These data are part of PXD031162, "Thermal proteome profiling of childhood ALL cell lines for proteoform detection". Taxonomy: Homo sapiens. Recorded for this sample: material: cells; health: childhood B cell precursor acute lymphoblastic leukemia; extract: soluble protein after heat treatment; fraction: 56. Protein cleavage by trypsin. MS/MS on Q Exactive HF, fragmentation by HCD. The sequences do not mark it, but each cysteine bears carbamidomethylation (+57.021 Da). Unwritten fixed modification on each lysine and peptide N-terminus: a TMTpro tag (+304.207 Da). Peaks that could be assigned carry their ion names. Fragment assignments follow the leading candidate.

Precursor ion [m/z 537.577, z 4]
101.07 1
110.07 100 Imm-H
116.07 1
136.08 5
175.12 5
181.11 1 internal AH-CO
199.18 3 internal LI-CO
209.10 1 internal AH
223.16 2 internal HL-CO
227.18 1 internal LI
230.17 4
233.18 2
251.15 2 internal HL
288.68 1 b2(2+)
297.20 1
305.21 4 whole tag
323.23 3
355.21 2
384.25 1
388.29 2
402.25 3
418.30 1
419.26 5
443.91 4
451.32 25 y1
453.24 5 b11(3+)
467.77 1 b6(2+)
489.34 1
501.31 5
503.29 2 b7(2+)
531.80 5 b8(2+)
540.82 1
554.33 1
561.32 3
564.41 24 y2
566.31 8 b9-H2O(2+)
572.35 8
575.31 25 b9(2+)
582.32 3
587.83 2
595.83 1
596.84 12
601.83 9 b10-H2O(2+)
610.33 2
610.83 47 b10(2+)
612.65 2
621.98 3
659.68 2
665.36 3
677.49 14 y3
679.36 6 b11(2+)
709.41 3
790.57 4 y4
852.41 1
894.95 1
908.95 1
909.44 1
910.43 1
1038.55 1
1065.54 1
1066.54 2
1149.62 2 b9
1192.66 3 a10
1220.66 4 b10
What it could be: {"RDSLGTAGSAHLIIK": "95%"}
Modifications: only the fixed ones
Formula: C82[13C]14H165N23[15N]4O27
Calculated mass: 2146.2719 Da
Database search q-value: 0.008
Protein: Biogenesis of lysosome-related organelles complex 1 subunit 5 (BLOC1S5, Q8TDH9)
Position in protein: 23-37
Taxon: Homo sapiens
Measured neutral mass: 2146.279 Da
Order taken from the database: R1-D2, S3-T6